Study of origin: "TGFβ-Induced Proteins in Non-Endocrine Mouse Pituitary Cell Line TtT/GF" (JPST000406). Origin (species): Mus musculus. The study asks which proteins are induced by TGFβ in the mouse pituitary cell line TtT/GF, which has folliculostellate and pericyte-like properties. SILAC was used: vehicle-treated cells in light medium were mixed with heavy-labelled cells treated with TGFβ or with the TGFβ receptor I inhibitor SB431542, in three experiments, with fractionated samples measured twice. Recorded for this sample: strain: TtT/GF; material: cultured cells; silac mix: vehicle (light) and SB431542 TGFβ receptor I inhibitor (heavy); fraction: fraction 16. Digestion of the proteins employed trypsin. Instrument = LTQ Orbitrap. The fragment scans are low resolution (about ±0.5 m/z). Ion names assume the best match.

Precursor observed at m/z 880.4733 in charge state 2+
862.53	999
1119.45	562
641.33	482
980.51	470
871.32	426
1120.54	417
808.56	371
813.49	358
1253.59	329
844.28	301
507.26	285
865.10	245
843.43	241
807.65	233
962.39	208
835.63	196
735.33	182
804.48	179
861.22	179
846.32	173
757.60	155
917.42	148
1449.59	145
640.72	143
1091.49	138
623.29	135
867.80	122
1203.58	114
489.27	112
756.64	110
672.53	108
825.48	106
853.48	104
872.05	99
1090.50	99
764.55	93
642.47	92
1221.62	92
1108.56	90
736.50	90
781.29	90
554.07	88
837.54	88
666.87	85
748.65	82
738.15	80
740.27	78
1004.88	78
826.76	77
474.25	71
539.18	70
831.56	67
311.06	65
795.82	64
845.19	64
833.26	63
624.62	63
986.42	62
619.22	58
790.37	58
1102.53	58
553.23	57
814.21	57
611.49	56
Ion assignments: 311.06 [y3], 489.27 [y5-18], 507.26 [y5], 539.18 [b4], 611.49 [y11^2+], 623.29 [y6-18], 641.33 [y6], 642.47 [y6 13C], 666.87 [y12-18^2+ or b11-18^2+], 757.60 [y13^2+], 804.48 [b14^2+], 825.48 [y8-18], 843.43 [y8], 871.32 [parent-18^2+], 917.42 [b7], 962.39 [y9-18], 980.51 [y9], 986.42 [b8-18], 1090.50 [y10-18], 1091.49 [y10-17 or a9], 1102.53 [b9-17], 1108.56 [y10], 1119.45 [b9], 1120.54 [b9 13C], 1203.58 [y11-18], 1221.62 [y11], 1253.59 [b10], 1449.59 [b12]
Putative peptide: VFYELQHSDK[+6.0201]PVGTK[+6.0201]
Probability: 99%
Modifications: a heavy SILAC label on K10 and a heavy SILAC label on K15
Monoisotopic mass: 1758.9343 Da
Precursor mass error: -1.3 ppm
Cleavages seen: 9 of 14
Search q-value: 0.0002
Species: Mus musculus